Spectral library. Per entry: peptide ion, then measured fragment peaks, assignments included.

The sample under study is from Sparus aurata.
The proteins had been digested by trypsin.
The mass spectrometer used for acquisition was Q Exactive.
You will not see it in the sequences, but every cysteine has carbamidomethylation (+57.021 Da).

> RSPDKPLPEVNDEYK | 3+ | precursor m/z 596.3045
129.102 | 74 [y1-18]
130.087 | 34 [y1-17]
144.386 | 20
144.407 | 19
145.097 | 20
147.113 | 48 [y1]
175.119 | 45
183.149 | 26
187.107 | 20
196.555 | 25
204.135 | 30
211.144 | 23
215.439 | 19
227.103 | 45
244.093 | 35
310.176 | 36 [y2]
312.175 | 21
383.732 | 50
456.221 | 86 [b4]
480.802 | 22
488.258 | 23
526.941 | 23
555.242 | 26 [internal PEVND]
584.315 | 61 [b5]
603.994 | 26
674.844 | 26 [b12^2]
678.081 | 21
684.283 | 21 [internal PEVNDE]
697.396 | 26
717.611 | 21
766.456 | 30
767.360 | 32 [y6]
830.178 | 23
878.513 | 24
993.453 | 100 [y8]
1769.050 | 43
ID confidence: secure

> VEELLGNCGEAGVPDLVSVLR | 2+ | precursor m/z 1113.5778
165.164 | 3
175.119 | 19 [y1]
201.123 | 6 [a2]
203.515 | 4
213.160 | 4 [internal LV]
214.264 | 3
229.118 | 14 [b2]
252.109 | 3
254.160 | 3
259.092 | 4 [internal EE]
261.050 | 3
272.171 | 63
272.379 | 3
288.101 | 6
288.202 | 6 [y2]
326.171 | 5 [internal PDL]
352.162 | 5
358.161 | 20 [b3]
372.176 | 5 [internal EEL]
375.466 | 4
387.270 | 3 [y3]
395.823 | 3
401.185 | 4
409.183 | 9
425.238 | 3 [internal VPDL]
429.365 | 3
443.247 | 4 [a4]
450.965 | 3
464.216 | 4
471.244 | 14 [b4]
474.304 | 21 [y4]
482.223 | 4
510.257 | 4
573.371 | 7 [y5]
577.300 | 3
614.224 | 4
619.321 | 4
685.357 | 4
686.455 | 23 [y6]
702.354 | 6
720.363 | 3
821.488 | 4
878.943 | 4
898.534 | 100 [y8]
997.600 | 7 [y9]
1054.626 | 25 [y10]
1056.551 | 5
1081.047 | 4
1125.657 | 26 [y11]
1163.563 | 4
1227.560 | 5
1254.705 | 6 [y12]
1311.723 | 20 [y13]
1425.682 | 5 [b14]
1427.758 | 5
1441.720 | 10
1471.753 | 12 [y14]
1480.862 | 3
1505.732 | 5
1525.745 | 7
1533.746 | 4
1585.798 | 9 [y15]
1586.802 | 10 [y15 iso1]
1625.799 | 4 [y16-17]
1642.825 | 36 [y16]
1755.921 | 6 [y17]
1840.954 | 9
1841.932 | 5
1938.972 | 4
2099.548 | 4
ID confidence: secure